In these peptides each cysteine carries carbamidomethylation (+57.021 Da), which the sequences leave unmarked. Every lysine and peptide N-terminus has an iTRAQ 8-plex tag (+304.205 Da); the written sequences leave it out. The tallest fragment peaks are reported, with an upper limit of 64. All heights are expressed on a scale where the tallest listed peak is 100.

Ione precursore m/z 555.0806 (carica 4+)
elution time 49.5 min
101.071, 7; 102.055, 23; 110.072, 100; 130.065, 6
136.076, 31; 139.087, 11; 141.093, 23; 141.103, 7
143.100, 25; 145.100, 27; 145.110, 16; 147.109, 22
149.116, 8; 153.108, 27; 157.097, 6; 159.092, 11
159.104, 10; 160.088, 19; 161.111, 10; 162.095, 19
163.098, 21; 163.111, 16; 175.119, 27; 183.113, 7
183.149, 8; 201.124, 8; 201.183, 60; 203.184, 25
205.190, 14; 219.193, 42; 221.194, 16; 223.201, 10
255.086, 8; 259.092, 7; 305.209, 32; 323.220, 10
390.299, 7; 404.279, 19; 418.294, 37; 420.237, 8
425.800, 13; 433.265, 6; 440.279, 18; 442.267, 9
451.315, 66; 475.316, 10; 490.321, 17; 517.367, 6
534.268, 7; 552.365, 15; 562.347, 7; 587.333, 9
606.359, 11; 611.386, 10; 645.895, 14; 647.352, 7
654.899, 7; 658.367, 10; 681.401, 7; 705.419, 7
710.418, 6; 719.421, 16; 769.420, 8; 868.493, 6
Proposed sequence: LKEELSEVETK
Est. probability: 0.99
Mods: only the fixed ones
Calculated monoisotopic mass: 2216.3032 Da
Error: -4.5 ppm
Explained intensity: 25%
Bond coverage: 9 of 10
Protein's organism: Homo sapiens
Order not shown by the fragments: E4-L5
Peak labels: 451.315 y1 | 418.294 b1 | 305.209 tag ion | 102.055 imm(E) | 490.321 b3²⁺ | 719.421 b7²⁺ | 552.365 y2 | 645.895 b6-H2O²⁺ | 425.800 b2²⁺ | 611.386 b5²⁺ | 681.401 y3 | 390.299 a1 | 654.899 b6²⁺ | 710.418 b7-H2O²⁺

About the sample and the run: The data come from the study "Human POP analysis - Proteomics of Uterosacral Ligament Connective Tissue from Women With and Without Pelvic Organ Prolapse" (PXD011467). The sample was obtained from Homo sapiens. Recorded for this sample: material: uterosacral ligament connective tissue. Cleavage enzyme: trypsin. The data come from Q Exactive.